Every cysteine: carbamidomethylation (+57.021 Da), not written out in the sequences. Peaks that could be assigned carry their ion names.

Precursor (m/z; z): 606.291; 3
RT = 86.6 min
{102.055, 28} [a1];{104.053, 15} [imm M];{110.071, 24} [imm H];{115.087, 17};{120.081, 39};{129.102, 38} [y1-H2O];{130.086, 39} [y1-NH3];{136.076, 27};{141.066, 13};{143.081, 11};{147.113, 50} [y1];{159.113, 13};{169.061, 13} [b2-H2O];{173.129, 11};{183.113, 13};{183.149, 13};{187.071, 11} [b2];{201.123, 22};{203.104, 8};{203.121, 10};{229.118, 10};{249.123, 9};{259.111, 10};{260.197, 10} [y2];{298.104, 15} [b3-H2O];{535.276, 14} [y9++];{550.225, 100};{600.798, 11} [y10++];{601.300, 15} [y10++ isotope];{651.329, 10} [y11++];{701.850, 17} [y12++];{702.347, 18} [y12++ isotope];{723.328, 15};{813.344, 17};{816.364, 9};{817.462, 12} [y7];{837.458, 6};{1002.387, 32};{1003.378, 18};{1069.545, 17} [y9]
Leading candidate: EGEVTTMN[Deamidated]HEDLSLLK [99%]
Modifications: deamidation on N8 | Matched intensity: 46% | Bonds covered: 8 of 15 | Protein match: ATP-dependent RNA helicase SUPV3L1, mitochondrial (SUPV3L1, Q8IYB8) | Organism: Homo sapiens | Neutral mass: 1815.851 Da | Order not fixed by the main ion series: E1-G2, E3-V4, N8-H9, E10-L14

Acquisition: Origin (species): Homo sapiens. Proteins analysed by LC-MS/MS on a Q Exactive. Conditions of this sample: method: Q Exactive, LC-MS/MS. Protein digestion was performed with trypsin. Which fragmentation method? HCD.